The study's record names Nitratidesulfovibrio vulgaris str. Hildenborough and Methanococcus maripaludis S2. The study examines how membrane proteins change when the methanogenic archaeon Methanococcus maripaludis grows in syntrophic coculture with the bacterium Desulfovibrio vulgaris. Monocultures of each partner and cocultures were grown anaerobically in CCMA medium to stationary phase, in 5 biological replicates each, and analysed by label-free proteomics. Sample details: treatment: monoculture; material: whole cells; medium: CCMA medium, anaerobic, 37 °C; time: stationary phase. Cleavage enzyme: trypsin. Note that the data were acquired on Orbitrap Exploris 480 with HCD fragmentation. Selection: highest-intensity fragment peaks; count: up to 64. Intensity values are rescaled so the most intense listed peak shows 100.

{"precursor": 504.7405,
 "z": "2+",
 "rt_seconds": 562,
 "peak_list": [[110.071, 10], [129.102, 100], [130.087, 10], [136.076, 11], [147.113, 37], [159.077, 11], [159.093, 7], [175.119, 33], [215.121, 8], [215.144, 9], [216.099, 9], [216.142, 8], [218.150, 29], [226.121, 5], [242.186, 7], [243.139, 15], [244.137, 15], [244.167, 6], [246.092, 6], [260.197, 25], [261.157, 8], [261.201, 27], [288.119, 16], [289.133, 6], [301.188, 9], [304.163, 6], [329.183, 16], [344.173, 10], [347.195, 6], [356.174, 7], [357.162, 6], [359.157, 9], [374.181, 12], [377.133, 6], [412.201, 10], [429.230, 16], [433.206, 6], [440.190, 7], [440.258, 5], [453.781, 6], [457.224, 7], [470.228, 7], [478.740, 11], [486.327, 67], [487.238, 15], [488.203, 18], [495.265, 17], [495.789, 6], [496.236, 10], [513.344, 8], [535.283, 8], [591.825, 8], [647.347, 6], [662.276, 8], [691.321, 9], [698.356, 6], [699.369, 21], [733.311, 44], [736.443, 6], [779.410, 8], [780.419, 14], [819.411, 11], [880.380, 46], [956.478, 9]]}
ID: KFANDEER
Estimated probability: 99%
Calculated monoisotopic mass: 1007.4672 Da; Precursor mass error: -0.8 ppm; Organism: Methanococcus maripaludis; Observed mass: 1007.466 Da; Specificity: one end was not made by the enzyme
Identified fragments: 880.38 y7 | 733.31 y6 | 175.12 y1 | 662.28 y5 | 304.16 y2 | 433.21 y3